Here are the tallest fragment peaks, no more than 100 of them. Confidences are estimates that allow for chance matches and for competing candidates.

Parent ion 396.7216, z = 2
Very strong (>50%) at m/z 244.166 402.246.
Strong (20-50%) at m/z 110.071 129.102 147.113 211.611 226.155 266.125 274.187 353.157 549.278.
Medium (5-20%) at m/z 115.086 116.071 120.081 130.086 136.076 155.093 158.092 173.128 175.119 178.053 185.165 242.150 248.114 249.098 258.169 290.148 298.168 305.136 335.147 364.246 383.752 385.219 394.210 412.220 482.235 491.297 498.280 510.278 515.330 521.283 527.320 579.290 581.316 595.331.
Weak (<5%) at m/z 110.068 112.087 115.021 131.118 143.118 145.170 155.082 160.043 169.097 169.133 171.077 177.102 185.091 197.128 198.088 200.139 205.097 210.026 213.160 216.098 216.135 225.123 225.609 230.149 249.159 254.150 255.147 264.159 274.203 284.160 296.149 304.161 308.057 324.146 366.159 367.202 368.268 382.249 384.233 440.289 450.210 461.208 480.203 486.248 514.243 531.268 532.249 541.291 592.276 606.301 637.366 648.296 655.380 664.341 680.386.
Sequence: HQPSVPK
Estimated confidence: 0.75
Other candidates: HQSPVPK, probability 0.15
Neutral mass: 791.429 Da
Peak annotations for the leading candidate:
  147.113 y1
  244.166 y2
  527.320 y5
  655.380 y6
  266.125 b2
  450.210 b4
  225.609 b4^2
  549.278 b5
  129.102 y1-H2O
  130.086 y1-NH3
  226.155 y2-H2O
  637.366 y6-H2O
  248.114 b2-H2O
  249.098 b2-NH3
  531.268 b5-H2O
  532.249 b5-NH3
  521.283 a5
  284.160 internal PSV
  412.220 internal QPSV
  110.071 immonium H

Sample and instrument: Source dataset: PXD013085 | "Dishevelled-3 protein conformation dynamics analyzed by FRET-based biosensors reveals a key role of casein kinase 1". organism=Homo sapiens. FLAG-DVL3 immunoprecipitation from HEK293, SDS-PAGE band excision, trypsin then chymotrypsin digestion; 1/10 analysed directly, rest TiO2 phosphopeptide-enriched; nanoLC C18 65 min gradient, Orbitrap Elite or Fusion Lumos, DDA HCD. The sample: strain: HEK293; material: immunoprecipitated FLAG-DVL3 gel band from cells; genotype: FLAG-DVL3 overexpression; extract: in-gel trypsin/chymotrypsin digest, unenriched; method: nanoLC-MS/MS DDA HCD, 65 min gradient. Enzymatic digestion was performed using trypsin. Spectra were acquired by HCD fragmentation.